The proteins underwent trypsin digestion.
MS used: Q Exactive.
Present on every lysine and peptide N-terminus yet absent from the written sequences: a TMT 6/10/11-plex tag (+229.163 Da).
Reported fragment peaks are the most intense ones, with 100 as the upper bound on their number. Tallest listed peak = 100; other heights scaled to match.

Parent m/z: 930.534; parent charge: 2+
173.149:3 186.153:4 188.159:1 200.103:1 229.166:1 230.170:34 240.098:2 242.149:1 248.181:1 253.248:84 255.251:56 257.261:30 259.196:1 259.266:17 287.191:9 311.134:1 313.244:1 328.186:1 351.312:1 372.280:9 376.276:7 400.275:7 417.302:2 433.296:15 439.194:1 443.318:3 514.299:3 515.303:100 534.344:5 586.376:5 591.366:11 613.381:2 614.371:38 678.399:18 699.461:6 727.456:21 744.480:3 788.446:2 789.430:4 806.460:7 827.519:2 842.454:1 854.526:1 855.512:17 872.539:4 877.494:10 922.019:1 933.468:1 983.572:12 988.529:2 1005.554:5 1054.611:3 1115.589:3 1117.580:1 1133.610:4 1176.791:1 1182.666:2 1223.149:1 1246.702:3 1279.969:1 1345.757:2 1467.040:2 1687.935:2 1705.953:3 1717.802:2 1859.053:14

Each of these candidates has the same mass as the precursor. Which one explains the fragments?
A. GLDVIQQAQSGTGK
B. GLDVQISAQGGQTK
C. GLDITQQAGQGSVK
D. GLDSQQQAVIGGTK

Candidate A.

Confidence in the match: 0.99
Ions assigned: {"b3": 515.30, "b4": 614.37, "tag ion": 230.17, "b5": 727.46, "y5": 678.40, "b6": 855.51, "y2": 433.30, "b7": 983.57, "y4": 591.37, "y7": 877.49, "b1": 287.19, "a2": 372.28, "b2": 400.28, "y1": 376.28, "y6": 806.46, "a5": 699.46, "y3": 534.34, "a4": 586.38, "y8": 1005.55, "y6-NH3": 789.43, "y9": 1133.61, "b8": 1054.61, "y10": 1246.70, "y8-NH3": 988.53, "b9": 1182.67, "y11": 1345.76, "a6": 827.52, "y6-H2O": 788.45, "precursor-NH3++": 922.02, "int IQ": 242.15, "int QA": 200.10, "int LDV": 328.19, "a1": 259.20}